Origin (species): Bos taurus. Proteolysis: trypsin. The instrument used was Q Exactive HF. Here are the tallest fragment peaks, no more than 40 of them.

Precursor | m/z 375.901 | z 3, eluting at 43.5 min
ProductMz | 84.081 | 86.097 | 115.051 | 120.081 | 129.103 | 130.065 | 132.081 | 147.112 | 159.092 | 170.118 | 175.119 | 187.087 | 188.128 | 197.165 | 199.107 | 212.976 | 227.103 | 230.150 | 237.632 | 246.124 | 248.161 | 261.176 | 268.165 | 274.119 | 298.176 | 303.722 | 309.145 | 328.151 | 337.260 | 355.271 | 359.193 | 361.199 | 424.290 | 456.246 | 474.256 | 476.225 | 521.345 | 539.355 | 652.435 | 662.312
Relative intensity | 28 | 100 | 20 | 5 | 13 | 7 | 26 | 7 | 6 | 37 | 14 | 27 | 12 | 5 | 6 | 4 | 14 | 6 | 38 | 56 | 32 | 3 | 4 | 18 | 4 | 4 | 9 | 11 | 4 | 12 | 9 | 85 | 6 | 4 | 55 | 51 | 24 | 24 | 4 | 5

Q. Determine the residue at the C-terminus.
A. Lysine, K.

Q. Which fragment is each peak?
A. 147.11 is y1 +K, 248.16 is y2 +T, 474.26 is y4 +PE, 237.63 is y4^2+, 355.27 is b3 +KLL, 539.36 is b5 +PS, 652.44 is b6 +L, 129.10 is y1-H2O, 230.15 is y2-H2O, 359.19 is y3-H2O, 456.25 is y4-H2O, 337.26 is b3-H2O, 521.35 is b5-H2O, 261.18 is b5-H2O^2+, 199.11 is internal PE-CO, 227.10 is internal PE, 298.18 is internal LPS, 328.15 is internal PET, 84.08 is imm. K-NH3, 86.10 is imm. L/I

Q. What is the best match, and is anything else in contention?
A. KLLPSLPETK, near certain

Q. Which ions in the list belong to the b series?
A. b3, b5 and b6.

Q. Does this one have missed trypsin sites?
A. n = 1; after K1.

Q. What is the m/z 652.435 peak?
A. Identity of m/z 652.435: b6 - the first 6 residues (KLLPSL), charge 1+.